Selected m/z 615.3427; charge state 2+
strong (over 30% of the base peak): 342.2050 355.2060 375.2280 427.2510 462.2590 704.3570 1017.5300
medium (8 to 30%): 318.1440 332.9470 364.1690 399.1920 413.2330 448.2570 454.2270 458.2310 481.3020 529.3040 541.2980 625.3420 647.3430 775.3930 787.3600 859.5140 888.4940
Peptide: VLELAGNASKDL (99%)
Mass error: +3.7 ppm | Backbone bonds with an ion: 7 of 11 | Precursor neutral mass: 1228.671 Da | Order not fixed by the main ion series: V1-L2, N7-A8, K10-L12
Fragment matches:
y3+: 375.2280
y4+: 462.2590
y6+: 647.3430
y7+: 704.3570
y8+: 775.3930
y9+: 888.4940
y10+: 1017.5300
b3+: 342.2050

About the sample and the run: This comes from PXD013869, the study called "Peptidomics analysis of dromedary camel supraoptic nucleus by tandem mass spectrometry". This one is from Camelus dromedarius. Seasonal peptidomics of the dromedary camel supraoptic nucleus, part of a study linking hypothalamo-neurohypophyseal system adaptation to summer dehydration. Tissue extracts from summer (n=3) and winter (n=4) animals were pooled by season, fractionated by HPLC, and peptide-containing fractions were characterized by LC-MS/MS for qualitative comparison. Recorded for this sample: run type: fraction series; material: supraoptic nucleus; setting: winter; extract: aqueous 2,5-dihydroxybenzoic acid extract, C18 HPLC fraction. These are peptides measured without any protease digest. Data were collected on impact HD.